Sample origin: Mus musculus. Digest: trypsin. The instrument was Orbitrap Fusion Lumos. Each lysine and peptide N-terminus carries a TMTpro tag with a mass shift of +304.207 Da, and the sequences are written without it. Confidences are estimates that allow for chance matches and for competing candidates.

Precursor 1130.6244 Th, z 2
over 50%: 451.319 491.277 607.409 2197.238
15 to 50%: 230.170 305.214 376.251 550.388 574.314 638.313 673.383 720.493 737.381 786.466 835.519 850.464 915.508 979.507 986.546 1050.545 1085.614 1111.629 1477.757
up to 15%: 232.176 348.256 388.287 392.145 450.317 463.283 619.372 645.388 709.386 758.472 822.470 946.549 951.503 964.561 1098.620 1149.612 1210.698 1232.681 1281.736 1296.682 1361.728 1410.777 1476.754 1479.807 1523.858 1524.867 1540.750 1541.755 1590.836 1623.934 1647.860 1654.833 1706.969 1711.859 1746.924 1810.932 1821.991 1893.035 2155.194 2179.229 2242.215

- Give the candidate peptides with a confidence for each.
  ADM(ox)VIEAVFEDLGVK (confident)

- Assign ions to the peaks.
  451.319: y1
550.388: y2
607.409: y3
720.493: y4
835.519: y5
964.561: y6
1111.629: y7
1210.698: y8
1281.736: y9
1410.777: y10
1523.858: y11
376.251: b1
491.277: b2
638.313: b3
737.381: b4
850.464: b5
979.507: b6
1050.545: b7
1149.612: b8
1296.682: b9
1540.750: b11
946.549: y6-H2O
574.314: b3-CH4SO
673.383: b4-CH4SO
786.466: b5-CH4SO
915.508: b6-CH4SO
986.546: b7-CH4SO
1085.614: b8-CH4SO
1232.681: b9-CH4SO
1361.728: b10-CH4SO
1476.754: b11-CH4SO
348.256: a1
463.283: a2
709.386: a4
822.470: a5
1098.620: p-CH4SO 2+
392.145: int. FED
305.214: tag ion

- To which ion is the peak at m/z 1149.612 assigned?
  That peak, m/z 1149.612, is b8: the first 8 residues (ADMVIEAV), charge 1+.

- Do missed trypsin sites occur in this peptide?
  None.

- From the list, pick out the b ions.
  b1, b2, b3, b4, b5, b6, b7, b8, b9 and b11.

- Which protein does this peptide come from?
  Trifunctional enzyme subunit alpha, mitochondrial (Hadha, Q8BMS1), residues 441 to 455.